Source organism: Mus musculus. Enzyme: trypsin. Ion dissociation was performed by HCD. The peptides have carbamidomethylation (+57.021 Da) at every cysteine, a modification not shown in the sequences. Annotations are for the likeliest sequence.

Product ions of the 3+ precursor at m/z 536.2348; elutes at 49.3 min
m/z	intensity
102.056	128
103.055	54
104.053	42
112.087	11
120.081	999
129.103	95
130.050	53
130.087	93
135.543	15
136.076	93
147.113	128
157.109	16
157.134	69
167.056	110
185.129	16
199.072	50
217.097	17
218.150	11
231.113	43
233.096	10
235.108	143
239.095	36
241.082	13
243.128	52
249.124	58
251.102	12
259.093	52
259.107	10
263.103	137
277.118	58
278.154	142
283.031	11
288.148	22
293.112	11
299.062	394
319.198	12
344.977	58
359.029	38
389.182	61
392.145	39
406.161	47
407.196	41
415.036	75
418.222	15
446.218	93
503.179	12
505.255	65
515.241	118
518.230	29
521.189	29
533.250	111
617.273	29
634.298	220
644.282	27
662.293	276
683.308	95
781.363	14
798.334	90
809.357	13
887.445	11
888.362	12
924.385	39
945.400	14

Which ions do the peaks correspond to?
immonium E (102.056), immonium M (104.053), immonium R-NH3 (112.087), immonium F (120.081), y1-H2O (129.103), y1-NH3 (130.087), y1 (147.113), int. MT (233.096), int. FD-CO (235.108), int. EE-H2O (241.082), int. EF-CO (249.124), int. EE (259.093), int. EF-H2O (259.107), int. FD (263.103), int. EF (277.118), y2 (278.154), b2 (288.148), y3-H2O (389.182), int. EFD (392.145), int. FEE (406.161), y3 (407.196), a4 (418.222), b4 (446.218), a5 (505.255), b5-H2O (515.241), y4-H2O (518.230), int. DFEE (521.189), b5 (533.250), a6 (634.298), b6-H2O (644.282), b6 (662.293), y5 (683.308), a7 (781.363), y6 (798.334), b7 (809.357), b8 (924.385), y7 (945.400)

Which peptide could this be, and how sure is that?
RMTGSEFDFEEMK
Certainty: secure, 99%

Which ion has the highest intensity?
Ion immonium F is the peak at m/z 120.081: the immonium ion of phenylalanine.

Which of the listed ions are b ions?
b2, b4, b5, b6, b7 and b8.

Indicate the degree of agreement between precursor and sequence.
That is an error of +1.4 ppm, since the calculated m/z is 536.2341.